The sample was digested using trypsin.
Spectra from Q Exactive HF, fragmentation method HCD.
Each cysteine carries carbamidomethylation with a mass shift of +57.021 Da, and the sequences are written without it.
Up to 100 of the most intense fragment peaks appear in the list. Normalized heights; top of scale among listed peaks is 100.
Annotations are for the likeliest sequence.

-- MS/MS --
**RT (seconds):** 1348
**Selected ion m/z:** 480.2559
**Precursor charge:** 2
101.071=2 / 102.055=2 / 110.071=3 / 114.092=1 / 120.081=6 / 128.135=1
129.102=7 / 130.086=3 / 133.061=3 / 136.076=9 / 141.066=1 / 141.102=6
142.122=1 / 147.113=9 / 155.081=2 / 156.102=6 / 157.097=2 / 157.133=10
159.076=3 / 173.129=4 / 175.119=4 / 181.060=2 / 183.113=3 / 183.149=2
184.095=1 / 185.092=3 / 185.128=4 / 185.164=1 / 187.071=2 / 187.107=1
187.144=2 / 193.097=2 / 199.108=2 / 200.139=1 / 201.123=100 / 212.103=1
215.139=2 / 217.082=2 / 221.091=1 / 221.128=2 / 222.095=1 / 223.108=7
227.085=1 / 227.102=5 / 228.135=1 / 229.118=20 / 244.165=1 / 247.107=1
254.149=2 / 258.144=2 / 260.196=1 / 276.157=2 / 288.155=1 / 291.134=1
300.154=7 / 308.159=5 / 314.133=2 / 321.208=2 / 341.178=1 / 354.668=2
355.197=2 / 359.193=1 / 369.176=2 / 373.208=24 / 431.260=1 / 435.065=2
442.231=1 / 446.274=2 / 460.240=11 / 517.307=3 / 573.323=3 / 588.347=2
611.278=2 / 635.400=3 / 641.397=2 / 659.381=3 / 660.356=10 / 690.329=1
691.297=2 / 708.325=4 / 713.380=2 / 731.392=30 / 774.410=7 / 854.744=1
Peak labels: 201.123 [a2], 731.392 [y7], 373.208 [y3], 229.118 [b2], 460.240 [y4], 660.356 [y6], 147.113 [y1], 300.154 [b3], 129.102 [y1-18], 227.102 [int PE], 185.092 [int SP], 573.323 [y5], 130.086 [y1-17], 159.076 [int AS], 258.144 [y2-18], 355.197 [y3-18], 102.055 [immonium E], 199.108 [int PE-28], 314.133 [int SPE], 157.097 [int SP-28], 369.176 [b4-18], 276.157 [y2], 713.380 [y7-18], 359.193 [int ASIS], 442.231 [y4-18], 288.155 [int SIS], 141.066 [int AS-18]
Assignment: DIASISPEK - 0.99
Theoretical neutral mass: 958.4971 Da | Mass error: +0.1 ppm | Matched intensity: 63% | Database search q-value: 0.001
Likely also present: ALDAAAGITR (2+, m/z 479.77): 175.119 [y1], 185.128 [b2], 446.274 [y4], 517.307 [y5], 588.347 [y6], 659.381 [y7], 774.410 [y8]